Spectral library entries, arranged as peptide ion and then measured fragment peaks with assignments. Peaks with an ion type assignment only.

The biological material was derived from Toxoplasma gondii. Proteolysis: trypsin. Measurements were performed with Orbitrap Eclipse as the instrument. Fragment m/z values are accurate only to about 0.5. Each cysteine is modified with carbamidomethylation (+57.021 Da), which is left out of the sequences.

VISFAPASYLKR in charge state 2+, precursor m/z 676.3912
120.1 = 0.10 immonium F
136.1 = 0.08 immonium Y
175.1 = 0.10 y1
185.2 = 0.52 a2
213.2 = 0.23 b2
282.2 = 0.09 b3-H2O
300.2 = 0.09 b3
417.9 = 0.30 y7^2
429.3 = 0.09 b4-H2O
453.5 = 0.16 y8^2
490.3 = 0.04 a5
518.3 = 0.04 b5
570.5 = 0.20 y10^2
666.4 = 0.10 y5
737.4 = 0.06 y6
817.5 = 0.04 y7-NH3
834.6 = 1.00 y7
835.5 = 0.57 y7 M+1
905.6 = 0.29 y8
906.6 = 0.18 y8 M+1
1052.7 = 0.15 y9
1053.7 = 0.07 y9 M+1
1139.7 = 0.48 y10
Assignment confidence: near certain

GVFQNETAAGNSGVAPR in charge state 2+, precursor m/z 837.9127
120.1 = 0.73 immonium F
129.1 = 0.96 a2
175.2 = 0.40 y1
272.2 = 0.47 y2
276.2 = 0.42 a3
343.2 = 0.46 y3
586.4 = 0.29 y6
677.6 = 0.23 y14-H2O^2
700.6 = 0.26 y7
739.4 = 0.22 y8-H2O
757.5 = 0.94 y8
758.4 = 0.39 y8 M+1
828.5 = 1.00 y9
899.6 = 0.82 y10
900.6 = 0.59 y10 M+1
1000.7 = 0.79 y11
1001.7 = 0.58 y11 M+1
1129.6 = 0.36 y12
1130.7 = 0.30 y12 M+1
1243.8 = 0.48 y13
Assignment confidence: near certain

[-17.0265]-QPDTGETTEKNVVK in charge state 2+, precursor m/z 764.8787
129.1 = 0.46 y1-H2O
147.2 = 0.44 y1
209.0 = 0.21 b2
246.2 = 0.37 y2
407.2 = 0.20 b4-H2O
459.5 = 0.32 y4
464.2 = 0.23 b5-H2O
583.3 = 0.20 a6
587.4 = 0.28 y5
594.5 = 0.21 b6-NH3 or y11-H2O^2
603.4 = 0.32 y11^2
756.0 = 1.00 prec-H2O^2
817.6 = 0.30 y7
918.6 = 0.30 y8
919.6 = 0.18 y8 M+1
1047.6 = 0.26 y9
1104.7 = 0.30 y10
1184.6 = 0.36 b11
1283.8 = 0.31 b12
1284.8 = 0.23 b12 M+1
Assignment confidence: near certain

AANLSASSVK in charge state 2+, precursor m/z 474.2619
86.1 = 0.17 immonium L/I
115.1 = 0.66 a2
129.1 = 0.65 y1-H2O
143.0 = 0.46 b2
147.2 = 0.13 y1
239.2 = 0.20 b3-H2O
246.1 = 0.09 y2
257.1 = 0.27 b3
315.2 = 0.13 y3-H2O
333.2 = 0.18 y3
342.2 = 0.09 a4
420.2 = 0.17 y4
491.4 = 0.24 y5
578.4 = 1.00 y6
579.4 = 0.26 y6 M+1
691.4 = 0.25 y7
805.5 = 0.44 y8
806.6 = 0.19 y8 M+1
Assignment confidence: near certain

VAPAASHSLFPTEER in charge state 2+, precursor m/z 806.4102
110.0 = 0.20 immonium H
175.0 = 0.24 y1
446.3 = 0.18 y7^2
558.4 = 0.19 y9^2
601.9 = 0.29 y10^2
631.4 = 0.56 y5
637.5 = 0.19 y11^2
721.3 = 1.00 b8
757.2 = 0.31 y14^2
778.4 = 0.39 y6
797.7 = 0.59 prec-H2O^2
891.7 = 0.44 y7
978.6 = 0.45 y8
1115.6 = 0.20 y9
1202.7 = 0.19 y10
1273.7 = 0.20 y11
Assignment confidence: near certain